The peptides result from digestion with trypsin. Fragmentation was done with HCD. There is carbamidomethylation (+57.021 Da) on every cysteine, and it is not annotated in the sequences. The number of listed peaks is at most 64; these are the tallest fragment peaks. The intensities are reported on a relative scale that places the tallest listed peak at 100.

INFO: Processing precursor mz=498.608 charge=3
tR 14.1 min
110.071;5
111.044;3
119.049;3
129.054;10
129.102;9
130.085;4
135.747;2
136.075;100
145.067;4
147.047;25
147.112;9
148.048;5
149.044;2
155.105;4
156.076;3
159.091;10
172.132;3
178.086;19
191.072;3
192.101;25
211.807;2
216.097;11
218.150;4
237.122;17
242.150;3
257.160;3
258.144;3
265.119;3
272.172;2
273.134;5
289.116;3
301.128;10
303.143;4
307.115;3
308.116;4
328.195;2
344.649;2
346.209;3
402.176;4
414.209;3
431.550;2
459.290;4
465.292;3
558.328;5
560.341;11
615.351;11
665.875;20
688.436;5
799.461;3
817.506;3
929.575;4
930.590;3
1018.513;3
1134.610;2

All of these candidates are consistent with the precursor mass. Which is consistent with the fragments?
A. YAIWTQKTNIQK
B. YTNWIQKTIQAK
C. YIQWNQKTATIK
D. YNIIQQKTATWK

B, i.e. YTNWIQKTIQAK.

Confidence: 99%
Annotated peaks: 147.112 = y1, 218.150 = y2, 346.209 = y3, 459.290 = y4, 560.341 = y5, 688.436 = y6, 929.575 = y8, 465.292 = y8^2, 558.328 = y9^2, 615.351 = y10^2, 665.875 = y11^2, 265.119 = b2, 129.102 = y1-H2O, 130.085 = y1-NH3, 328.195 = y3-H2O, 799.461 = y7-NH3, 1018.513 = b8-NH3, 237.122 = a2, 216.097 = TN internal, 242.150 = IQ internal, 257.160 = QK internal, 273.134 = NW-CO internal, 301.128 = NW internal, 402.176 = TNW internal, 136.075 = imm(Y), 159.091 = imm(W)